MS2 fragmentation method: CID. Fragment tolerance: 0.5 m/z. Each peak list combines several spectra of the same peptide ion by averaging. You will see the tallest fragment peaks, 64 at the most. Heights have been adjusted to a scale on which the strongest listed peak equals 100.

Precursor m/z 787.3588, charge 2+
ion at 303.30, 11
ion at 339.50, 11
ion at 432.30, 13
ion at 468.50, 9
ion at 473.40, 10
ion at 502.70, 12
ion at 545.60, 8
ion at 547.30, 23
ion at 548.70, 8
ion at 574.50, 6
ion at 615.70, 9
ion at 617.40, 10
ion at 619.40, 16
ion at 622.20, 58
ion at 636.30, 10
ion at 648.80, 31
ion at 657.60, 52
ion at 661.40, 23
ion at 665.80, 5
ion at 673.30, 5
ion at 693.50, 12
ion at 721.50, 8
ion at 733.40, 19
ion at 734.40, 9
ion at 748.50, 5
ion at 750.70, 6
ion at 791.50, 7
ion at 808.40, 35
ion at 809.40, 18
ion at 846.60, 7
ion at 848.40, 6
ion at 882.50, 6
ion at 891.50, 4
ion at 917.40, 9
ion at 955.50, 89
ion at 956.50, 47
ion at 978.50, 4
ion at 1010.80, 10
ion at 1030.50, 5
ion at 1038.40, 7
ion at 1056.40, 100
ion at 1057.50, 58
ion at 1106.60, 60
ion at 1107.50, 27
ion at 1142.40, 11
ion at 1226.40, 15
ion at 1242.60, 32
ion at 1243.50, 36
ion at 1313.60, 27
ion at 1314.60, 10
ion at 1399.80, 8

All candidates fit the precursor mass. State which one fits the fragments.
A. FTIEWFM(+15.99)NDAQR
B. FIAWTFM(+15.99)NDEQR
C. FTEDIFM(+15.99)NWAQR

Candidate B, FIAWTFM(+15.99)NDEQR.

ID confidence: 0.99
Ion assignments: 303.30 is y(2); 432.30 is y(3); 547.30 is y(4); 661.40 is y(5); 808.40 is y(6); 955.50 is y(7); 1056.40 is y(8); 1242.60 is y(9); 622.20 is y(9)²⁺; 1313.60 is y(10); 657.60 is y(10)²⁺; 619.40 is b(5); 1399.80 is b(11); 791.50 is y(6)-NH3; 1038.40 is y(8)-H2O; 748.50 is b(6)-H2O; 809.40 is y(6) isotope; 956.50 is y(7) isotope; 1057.50 is y(8) isotope; 1314.60 is y(10) isotope